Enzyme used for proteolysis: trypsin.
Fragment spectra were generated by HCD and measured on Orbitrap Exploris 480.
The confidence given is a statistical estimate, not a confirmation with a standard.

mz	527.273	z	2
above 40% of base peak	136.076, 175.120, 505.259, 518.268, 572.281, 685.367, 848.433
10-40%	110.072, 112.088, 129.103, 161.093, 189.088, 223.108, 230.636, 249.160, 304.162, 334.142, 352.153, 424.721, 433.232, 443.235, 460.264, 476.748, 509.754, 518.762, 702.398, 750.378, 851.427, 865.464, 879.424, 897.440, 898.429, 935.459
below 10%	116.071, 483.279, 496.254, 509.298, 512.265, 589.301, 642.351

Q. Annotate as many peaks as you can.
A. 175.120 = y1, 304.162 = y2, 460.264 = y3, 589.301 = y4, 702.398 = y5, 865.464 = y6, 433.232 = y6^2, 476.748 = y7^2, 189.088 = b2, 352.153 = b3, 750.378 = b6, 879.424 = b7, 443.235 = y3-NH3, 572.281 = y4-NH3, 685.367 = y5-NH3, 848.433 = y6-NH3, 424.721 = y6-NH3^2, 935.459 = y7-NH3, 334.142 = b3-H2O, 161.093 = a2, 851.427 = a7, 518.268 = prec-H2O^2, 518.762 = prec-NH3^2, 112.088 = R-NH3 immonium, 136.076 = Y immonium

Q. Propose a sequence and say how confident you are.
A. TSYLERER (99%)

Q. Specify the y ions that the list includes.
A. y1, y2, y3, y4, y5, y6 and y7.

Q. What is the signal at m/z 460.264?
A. m/z 460.264 corresponds to y3, i.e. the last 3 residues (RER), charge 1+.

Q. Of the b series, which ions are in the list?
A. b2, b3, b6 and b7.